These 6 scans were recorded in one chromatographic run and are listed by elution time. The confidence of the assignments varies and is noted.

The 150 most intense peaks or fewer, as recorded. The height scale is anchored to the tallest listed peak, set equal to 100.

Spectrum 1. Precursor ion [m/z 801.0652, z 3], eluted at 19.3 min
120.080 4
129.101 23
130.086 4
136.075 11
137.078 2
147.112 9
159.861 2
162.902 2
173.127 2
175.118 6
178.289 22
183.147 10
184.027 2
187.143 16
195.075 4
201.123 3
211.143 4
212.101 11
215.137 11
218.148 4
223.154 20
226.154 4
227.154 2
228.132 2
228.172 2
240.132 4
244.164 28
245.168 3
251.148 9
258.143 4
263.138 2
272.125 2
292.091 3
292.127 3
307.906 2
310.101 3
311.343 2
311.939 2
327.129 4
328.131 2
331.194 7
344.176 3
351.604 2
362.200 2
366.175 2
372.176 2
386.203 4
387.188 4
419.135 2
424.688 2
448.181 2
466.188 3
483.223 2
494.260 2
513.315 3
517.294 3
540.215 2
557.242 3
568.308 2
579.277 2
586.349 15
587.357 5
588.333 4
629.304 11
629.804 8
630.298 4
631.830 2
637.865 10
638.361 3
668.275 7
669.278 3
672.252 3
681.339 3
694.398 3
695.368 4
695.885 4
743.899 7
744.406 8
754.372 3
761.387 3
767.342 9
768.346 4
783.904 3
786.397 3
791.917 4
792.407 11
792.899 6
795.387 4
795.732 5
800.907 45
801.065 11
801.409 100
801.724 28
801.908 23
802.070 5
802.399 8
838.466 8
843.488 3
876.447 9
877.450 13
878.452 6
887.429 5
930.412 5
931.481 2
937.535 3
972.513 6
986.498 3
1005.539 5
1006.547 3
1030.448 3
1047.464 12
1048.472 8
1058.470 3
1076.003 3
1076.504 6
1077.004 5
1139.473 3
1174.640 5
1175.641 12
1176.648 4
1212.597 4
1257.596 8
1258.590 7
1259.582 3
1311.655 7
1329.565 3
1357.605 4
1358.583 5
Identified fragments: y1 = 147.112, y4 = 517.294, y5 = 588.333, y7 = 744.406, y8 = 843.488, y9 = 972.513, y16²⁺ = 931.481, y19²⁺ = 1076.003, b2 = 251.148, b3 = 366.175, b5 = 540.215, b6 = 668.275, b7 = 767.342, b8 = 930.412, b9 = 1058.470, y1-H2O = 129.101, y1-NH3 = 130.086, y2-H2O = 258.143, y3-H2O = 386.203, y3-NH3 = 387.188, a2 = 223.154, p-NH3³⁺ = 795.387, p³⁺ = 801.065, imm Y = 136.075, imm Y M+1 = 137.078, b6 M+1 = 669.278, b7 M+1 = 768.346, y19²⁺ M+1 = 1076.504, y19²⁺ M+2 = 1077.004
Best match: HIDCAQVYQNEKEVGVALQEK - secure, 99%
Chemical formula: C103H165N29O35S; Cleavages seen: 13 of 20

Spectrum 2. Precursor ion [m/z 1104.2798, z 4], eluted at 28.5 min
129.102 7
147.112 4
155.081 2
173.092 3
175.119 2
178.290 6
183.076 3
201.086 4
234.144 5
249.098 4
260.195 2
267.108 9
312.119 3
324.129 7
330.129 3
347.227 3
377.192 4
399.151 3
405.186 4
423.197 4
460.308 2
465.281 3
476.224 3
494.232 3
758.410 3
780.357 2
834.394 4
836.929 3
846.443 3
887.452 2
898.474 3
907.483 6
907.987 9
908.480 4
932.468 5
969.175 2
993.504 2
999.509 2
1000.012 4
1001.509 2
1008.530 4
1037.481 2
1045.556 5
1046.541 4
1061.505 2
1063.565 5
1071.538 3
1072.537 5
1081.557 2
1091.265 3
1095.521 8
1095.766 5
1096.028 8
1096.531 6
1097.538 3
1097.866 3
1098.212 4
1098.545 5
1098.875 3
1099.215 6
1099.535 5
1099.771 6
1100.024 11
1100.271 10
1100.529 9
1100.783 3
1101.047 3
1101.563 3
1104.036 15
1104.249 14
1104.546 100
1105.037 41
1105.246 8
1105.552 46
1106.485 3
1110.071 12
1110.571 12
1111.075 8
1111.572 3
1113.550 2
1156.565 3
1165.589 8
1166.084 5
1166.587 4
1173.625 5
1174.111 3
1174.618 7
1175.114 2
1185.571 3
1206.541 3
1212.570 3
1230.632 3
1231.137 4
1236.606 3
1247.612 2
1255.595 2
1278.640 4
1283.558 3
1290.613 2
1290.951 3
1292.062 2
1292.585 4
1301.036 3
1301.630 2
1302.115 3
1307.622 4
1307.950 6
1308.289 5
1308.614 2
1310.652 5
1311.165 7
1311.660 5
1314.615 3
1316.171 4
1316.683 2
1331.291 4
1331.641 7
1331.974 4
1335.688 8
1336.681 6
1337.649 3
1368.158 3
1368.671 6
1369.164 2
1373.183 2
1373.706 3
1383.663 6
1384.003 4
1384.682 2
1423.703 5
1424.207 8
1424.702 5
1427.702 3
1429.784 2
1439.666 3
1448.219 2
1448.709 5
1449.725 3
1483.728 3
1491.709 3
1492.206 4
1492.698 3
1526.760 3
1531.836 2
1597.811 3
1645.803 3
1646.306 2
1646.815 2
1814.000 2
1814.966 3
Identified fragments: y1 = 147.112, y2 = 260.195, y12 = 1429.784, y15²⁺ = 907.483, b2 = 267.108, b3 = 324.129, b4 = 423.197, b5 = 494.232, b8 = 780.357, b23²⁺ = 1206.541, y1-H2O = 129.102, y15-H2O²⁺ = 898.474, b2-H2O = 249.098, b4-H2O = 405.186, b5-H2O = 476.224, b12-H2O = 1106.485, b25-NH3²⁺ = 1292.062, p-H2O⁴⁺ = 1099.535, p-NH3⁴⁺ = 1099.771, y15²⁺ M+1 = 907.987, p-NH3⁴⁺ M+1 = 1100.024, p-NH3⁴⁺ M+2 = 1100.271, p-NH3⁴⁺ M+3 = 1100.529
Best match: EHGVASQADSAAPSERFEGPC(cam)IDSTPWTTEEQKLLEQALK with an M+1 precursor - uncertain, 60% or anything else - uncertain, 40%

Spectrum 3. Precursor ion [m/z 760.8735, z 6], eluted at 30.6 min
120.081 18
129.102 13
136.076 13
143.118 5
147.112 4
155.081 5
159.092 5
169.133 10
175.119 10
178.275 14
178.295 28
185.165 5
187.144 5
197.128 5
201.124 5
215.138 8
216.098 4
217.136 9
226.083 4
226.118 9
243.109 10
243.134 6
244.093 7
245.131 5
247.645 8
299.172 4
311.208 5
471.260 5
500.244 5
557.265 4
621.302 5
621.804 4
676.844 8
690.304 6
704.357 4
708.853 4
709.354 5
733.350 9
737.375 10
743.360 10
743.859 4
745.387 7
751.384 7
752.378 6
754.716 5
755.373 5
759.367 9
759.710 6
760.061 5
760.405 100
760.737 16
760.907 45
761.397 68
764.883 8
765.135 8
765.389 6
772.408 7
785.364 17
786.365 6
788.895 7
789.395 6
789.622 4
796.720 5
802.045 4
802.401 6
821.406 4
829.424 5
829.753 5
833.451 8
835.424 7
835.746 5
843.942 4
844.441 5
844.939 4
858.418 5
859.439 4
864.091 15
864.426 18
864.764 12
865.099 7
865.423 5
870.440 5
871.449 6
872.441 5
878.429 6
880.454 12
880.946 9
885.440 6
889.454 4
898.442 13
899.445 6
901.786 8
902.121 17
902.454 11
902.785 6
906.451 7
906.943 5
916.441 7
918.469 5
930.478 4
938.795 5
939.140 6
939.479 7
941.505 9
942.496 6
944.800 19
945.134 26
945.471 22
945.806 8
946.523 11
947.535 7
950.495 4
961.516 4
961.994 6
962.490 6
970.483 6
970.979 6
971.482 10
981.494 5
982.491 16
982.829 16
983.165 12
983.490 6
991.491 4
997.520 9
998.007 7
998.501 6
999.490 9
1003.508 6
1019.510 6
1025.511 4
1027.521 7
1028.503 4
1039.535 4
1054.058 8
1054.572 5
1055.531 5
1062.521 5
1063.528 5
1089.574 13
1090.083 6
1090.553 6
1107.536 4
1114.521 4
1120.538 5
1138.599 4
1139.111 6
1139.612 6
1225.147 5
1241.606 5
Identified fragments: y1 = 175.119, y3²⁺ = 247.645, y7 = 950.495, y20³⁺ = 864.091, y21³⁺ = 901.786, y22³⁺ = 944.800, y23³⁺ = 982.491, b6 = 785.364, b7 = 898.442, b8 = 999.490, b8²⁺ = 500.244, b9²⁺ = 557.265, b10²⁺ = 621.302, y8-NH3 = 1062.521, imm F = 120.081, imm Y = 136.076, b10²⁺ M+1 = 621.804, b6 M+1 = 786.365, y20³⁺ M+1 = 864.426, y20³⁺ M+2 = 864.764, y20³⁺ M+3 = 865.099, b7 M+1 = 899.445, y21³⁺ M+1 = 902.121, y21³⁺ M+2 = 902.454, y21³⁺ M+3 = 902.785, y22³⁺ M+1 = 945.134, y22³⁺ M+2 = 945.471, y22³⁺ M+3 = 945.806, y23³⁺ M+1 = 982.829, y23³⁺ M+2 = 983.165, y8-NH3 M+1 = 1063.528
Best match: C(cam)LRPEELTNQMNQIEISVQHEQLEERFQELVEDYRR with an M+1 precursor - favoured, 70% or C(cam)LRPEELTNQMN(deam)QIEISVQHEQLEERFQELVEDYRR - outside chance, 5% or anything else - outside chance, 25%

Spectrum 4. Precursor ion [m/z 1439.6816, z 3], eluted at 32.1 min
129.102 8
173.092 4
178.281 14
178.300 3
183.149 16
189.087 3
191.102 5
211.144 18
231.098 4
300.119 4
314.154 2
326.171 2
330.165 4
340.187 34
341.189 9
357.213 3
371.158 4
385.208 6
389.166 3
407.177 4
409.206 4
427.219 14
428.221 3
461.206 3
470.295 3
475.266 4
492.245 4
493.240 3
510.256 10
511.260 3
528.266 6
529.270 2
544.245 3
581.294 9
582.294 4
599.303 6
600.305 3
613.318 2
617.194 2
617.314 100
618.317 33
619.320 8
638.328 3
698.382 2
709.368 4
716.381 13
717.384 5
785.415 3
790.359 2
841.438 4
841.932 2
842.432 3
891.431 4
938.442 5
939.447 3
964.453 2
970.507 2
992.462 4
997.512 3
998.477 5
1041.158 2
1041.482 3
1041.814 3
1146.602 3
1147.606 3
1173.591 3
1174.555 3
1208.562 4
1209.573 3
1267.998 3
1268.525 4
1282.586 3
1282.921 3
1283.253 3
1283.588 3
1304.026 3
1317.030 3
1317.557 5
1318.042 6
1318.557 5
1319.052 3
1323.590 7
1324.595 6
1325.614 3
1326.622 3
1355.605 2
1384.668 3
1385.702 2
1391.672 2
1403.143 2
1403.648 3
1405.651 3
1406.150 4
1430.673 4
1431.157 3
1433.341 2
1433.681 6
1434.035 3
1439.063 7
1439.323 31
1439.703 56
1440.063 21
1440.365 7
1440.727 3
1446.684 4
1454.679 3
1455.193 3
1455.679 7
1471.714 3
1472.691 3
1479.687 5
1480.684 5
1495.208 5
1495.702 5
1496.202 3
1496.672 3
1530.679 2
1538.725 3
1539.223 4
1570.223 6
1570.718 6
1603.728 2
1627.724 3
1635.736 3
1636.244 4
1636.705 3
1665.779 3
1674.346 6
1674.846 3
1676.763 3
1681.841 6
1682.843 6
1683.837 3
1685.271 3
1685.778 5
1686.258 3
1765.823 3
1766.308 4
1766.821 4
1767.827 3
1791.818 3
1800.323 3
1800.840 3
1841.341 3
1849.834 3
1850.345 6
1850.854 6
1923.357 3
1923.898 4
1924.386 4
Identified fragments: y7 = 841.438, y10²⁺ = 613.318, y25²⁺ = 1403.143, y27²⁺ = 1495.208, y28²⁺ = 1538.725, y32²⁺ = 1765.823, y35²⁺ = 1923.357, b3 = 357.213, b4 = 470.295, b6 = 698.382, b7 = 785.415, b9 = 997.512, y1-H2O = 129.102, y8-H2O = 938.442, y33-H2O²⁺ = 1800.323, b3-NH3 = 340.187, b28-NH3²⁺ = 1479.687, p-NH3³⁺ = 1433.341, b3-NH3 M+1 = 341.189, y8-H2O M+1 = 939.447, y25²⁺ M+1 = 1403.648, p-NH3³⁺ M+1 = 1433.681, y27²⁺ M+1 = 1495.702, y27²⁺ M+2 = 1496.202, y28²⁺ M+1 = 1539.223, y33-H2O²⁺ M+1 = 1800.840
Best match: LKDLPMSPDLESPSPQASC(cam)Q(deam)AAISDFSTDRIDFFSALEK with an M+2 precursor - outside chance, 30% or LKDLPMSPDLESPSPQ(deam)ASC(cam)QAAISDFSTDRIDFFSALEK with an M+2 precursor - outside chance, 30% or anything else - uncertain, 40%

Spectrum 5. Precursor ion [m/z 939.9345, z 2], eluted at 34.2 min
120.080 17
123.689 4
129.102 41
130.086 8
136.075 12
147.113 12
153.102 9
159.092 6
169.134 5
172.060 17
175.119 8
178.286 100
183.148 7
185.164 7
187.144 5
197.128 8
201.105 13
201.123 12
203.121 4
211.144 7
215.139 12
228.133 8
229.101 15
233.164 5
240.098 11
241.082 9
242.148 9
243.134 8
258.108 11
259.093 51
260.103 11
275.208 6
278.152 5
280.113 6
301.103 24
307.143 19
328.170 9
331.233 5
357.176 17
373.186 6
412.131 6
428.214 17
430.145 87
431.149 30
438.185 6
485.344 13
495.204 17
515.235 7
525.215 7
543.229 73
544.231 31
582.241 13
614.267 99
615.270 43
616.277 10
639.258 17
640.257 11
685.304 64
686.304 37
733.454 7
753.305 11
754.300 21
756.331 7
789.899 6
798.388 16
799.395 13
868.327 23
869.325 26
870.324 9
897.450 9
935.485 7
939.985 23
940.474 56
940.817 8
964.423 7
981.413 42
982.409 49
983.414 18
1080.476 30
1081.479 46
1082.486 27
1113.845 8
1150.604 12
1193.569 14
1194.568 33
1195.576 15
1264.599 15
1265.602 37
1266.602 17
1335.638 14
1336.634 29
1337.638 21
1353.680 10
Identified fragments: none
Best match: no reliable match

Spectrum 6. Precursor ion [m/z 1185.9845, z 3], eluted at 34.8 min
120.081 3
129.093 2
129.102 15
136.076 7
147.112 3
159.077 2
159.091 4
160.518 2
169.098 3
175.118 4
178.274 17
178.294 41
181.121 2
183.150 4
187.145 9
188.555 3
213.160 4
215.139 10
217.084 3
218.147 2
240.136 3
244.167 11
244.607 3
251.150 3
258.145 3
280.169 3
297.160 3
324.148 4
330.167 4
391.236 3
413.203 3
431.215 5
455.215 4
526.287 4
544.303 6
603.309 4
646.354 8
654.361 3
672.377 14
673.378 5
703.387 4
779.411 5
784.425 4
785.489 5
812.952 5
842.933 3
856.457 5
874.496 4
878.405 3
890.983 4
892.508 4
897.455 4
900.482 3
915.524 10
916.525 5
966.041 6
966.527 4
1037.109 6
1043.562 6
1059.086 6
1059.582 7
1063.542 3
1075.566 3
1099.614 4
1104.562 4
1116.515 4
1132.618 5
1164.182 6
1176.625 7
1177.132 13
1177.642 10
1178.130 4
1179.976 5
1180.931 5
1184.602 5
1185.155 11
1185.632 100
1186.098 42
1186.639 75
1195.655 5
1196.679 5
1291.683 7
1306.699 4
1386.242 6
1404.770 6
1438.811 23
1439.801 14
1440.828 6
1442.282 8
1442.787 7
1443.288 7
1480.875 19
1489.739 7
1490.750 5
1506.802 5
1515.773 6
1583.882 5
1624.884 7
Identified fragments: y1 = 147.112, y2 = 244.167, y3 = 391.236, y8 = 915.524, y13 = 1438.811, y14 = 1624.884, y14²⁺ = 812.952, y19²⁺ = 1132.618, y24²⁺ = 1442.282, b2 = 215.139, b4 = 431.215, b5 = 544.303, b7 = 785.489, b11 = 1291.683, b11²⁺ = 646.354, b12 = 1404.770, b13²⁺ = 784.425, b16²⁺ = 966.041, b17²⁺ = 1059.086, y1-H2O = 129.102, y11-NH3 = 1196.679, b4-H2O = 413.203, b5-H2O = 526.287, a2 = 187.145, p-NH3³⁺ = 1179.976, internal-LTD = 330.167, internal-PGKELF = 672.377, imm F = 120.081, imm Y = 136.076, imm W = 159.091, internal-PGKELF M+1 = 673.378, y8 M+1 = 916.525, b17²⁺ M+1 = 1059.582, y24²⁺ M+1 = 1442.787, y24²⁺ M+2 = 1443.288
Best match: TLTDLKLDYLDLYLIHWPQGLQPGKELFPK with an M+1 precursor - probable, 90%
Chemical formula: C170H260N38O45; Cleavages seen: 14 of 29

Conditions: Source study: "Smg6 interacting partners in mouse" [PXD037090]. The sample comes from Mus musculus. The study asks how the NMD endonuclease SMG6 acts in male germ cells and whether it links to the chromatoid body and the piRNA pathway. Testis lysates from adult mice were immunoprecipitated with anti-SMG6, anti-SMG7 or rabbit IgG control, and the bound proteins were identified by mass spectrometry. Adult mouse testis lysate in nondenaturing buffer; IP with anti-SMG6, anti-SMG7 or rabbit IgG on Dynabeads Protein G; washed; nanoLC (C18, 30 min gradient) Orbitrap MS with HCD data-dependent acquisition. Digestion: trypsin. The peptide ions were fragmented by HCD; the mass spectrometer was LTQ Orbitrap Elite.